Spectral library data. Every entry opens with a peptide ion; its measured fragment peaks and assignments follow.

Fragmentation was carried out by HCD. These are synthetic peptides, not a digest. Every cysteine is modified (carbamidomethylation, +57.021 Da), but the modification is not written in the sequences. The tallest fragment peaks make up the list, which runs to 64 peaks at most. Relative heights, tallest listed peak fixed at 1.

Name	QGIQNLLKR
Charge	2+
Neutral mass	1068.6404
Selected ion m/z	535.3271
112.087 Th / 0.035 Imm-R-NH3
120.081 Th / 0.038
129.102 Th / 0.251
136.076 Th / 0.071
140.082 Th / 0.059
141.066 Th / 0.042
143.118 Th / 0.072
147.113 Th / 0.036
158.092 Th / 0.100 a2
167.081 Th / 0.048
168.077 Th / 0.315 b2-H2O
169.061 Th / 0.083 b2-NH3
175.119 Th / 0.720 y1
186.087 Th / 0.258 b2
195.076 Th / 0.078
242.150 Th / 0.061 internal-IQ
243.109 Th / 0.082 internal-QN
253.165 Th / 0.035
254.150 Th / 0.299
259.074 Th / 0.040
271.178 Th / 0.038 a3
281.161 Th / 0.104 b3-H2O
282.144 Th / 0.228 b3-NH3
286.187 Th / 0.083 y2-NH3
299.171 Th / 0.258 b3
303.214 Th / 0.248 y2
339.166 Th / 0.055
356.192 Th / 0.073 internal-IQN
368.726 Th / 0.044
377.240 Th / 0.120
377.733 Th / 0.214 y6-NH3^2
386.245 Th / 0.060 y6^2
399.274 Th / 0.044 y3-NH3
401.288 Th / 0.047
409.218 Th / 0.067 b4-H2O
410.203 Th / 0.101 b4-NH3
416.298 Th / 0.355 y3
442.787 Th / 0.045 y7^2
471.298 Th / 0.066 y8^2
479.221 Th / 0.035
493.756 Th / 0.047
507.216 Th / 0.048
513.294 Th / 0.054
517.809 Th / 0.183
523.262 Th / 0.071 b5-H2O
524.247 Th / 0.130 b5-NH3
526.322 Th / 1.000 prec-H2O^2
527.315 Th / 0.153
529.382 Th / 0.313 y4
626.399 Th / 0.203 y5-NH3
630.366 Th / 0.053
636.346 Th / 0.081 b6-H2O
637.332 Th / 0.100 b6-NH3
643.425 Th / 0.707 y5
737.431 Th / 0.141
749.431 Th / 0.048 b7-H2O
753.476 Th / 0.054
754.458 Th / 0.348 y6-NH3
771.483 Th / 0.684 y6
782.456 Th / 0.083
793.420 Th / 0.099
877.521 Th / 0.047 b8-H2O
884.569 Th / 0.200 y7
941.591 Th / 0.193 y8
Match confidence: very high, 99%

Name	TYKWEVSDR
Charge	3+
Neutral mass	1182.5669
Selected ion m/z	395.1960
120.081 Th / 0.035
129.102 Th / 0.700
130.065 Th / 0.114
136.076 Th / 0.159 Imm-Y
147.113 Th / 0.066
158.093 Th / 0.032 y1-NH3
159.092 Th / 0.064 Imm-W
170.061 Th / 0.031
173.128 Th / 0.055
175.119 Th / 0.302 y1
187.108 Th / 0.367 internal-VS
189.093 Th / 0.037 y3^2
201.123 Th / 0.044
215.103 Th / 0.060
219.112 Th / 0.041
237.123 Th / 0.487 a2
240.134 Th / 0.068
258.145 Th / 0.039
265.118 Th / 0.051 b2
275.138 Th / 0.033
275.208 Th / 0.040
276.154 Th / 0.073
290.146 Th / 0.100 y2
292.165 Th / 0.152 internal-YK
298.155 Th / 0.035
316.128 Th / 0.040 internal-WE
331.668 Th / 0.042
340.674 Th / 0.052
353.219 Th / 0.057
354.671 Th / 0.035 b5^2
375.229 Th / 0.058
377.178 Th / 1.000 y3
384.233 Th / 0.076
386.241 Th / 0.064
387.674 Th / 0.034 y6-NH3^2
389.908 Th / 0.198
404.251 Th / 0.061
416.230 Th / 0.036
444.224 Th / 0.064 internal-KWE
451.229 Th / 0.051 y7-H2O^2
451.724 Th / 0.110 y7-NH3^2
460.235 Th / 0.445 y7^2
464.794 Th / 0.067
466.301 Th / 0.042
476.246 Th / 0.441 y4
478.244 Th / 0.071 internal-YKW
488.306 Th / 0.029
517.335 Th / 0.084
535.266 Th / 0.042
541.766 Th / 0.211 y8^2
561.277 Th / 0.044 b4-H2O
563.318 Th / 0.042
575.340 Th / 0.385
579.288 Th / 0.113 b4
587.277 Th / 0.071 y5-H2O
588.372 Th / 0.053
590.362 Th / 0.085
605.289 Th / 0.283 y5
634.361 Th / 0.032
690.318 Th / 0.048 b5-H2O
702.413 Th / 0.045
708.335 Th / 0.194 b5
755.350 Th / 0.037
791.368 Th / 0.675 y6
Match confidence: very high, 99%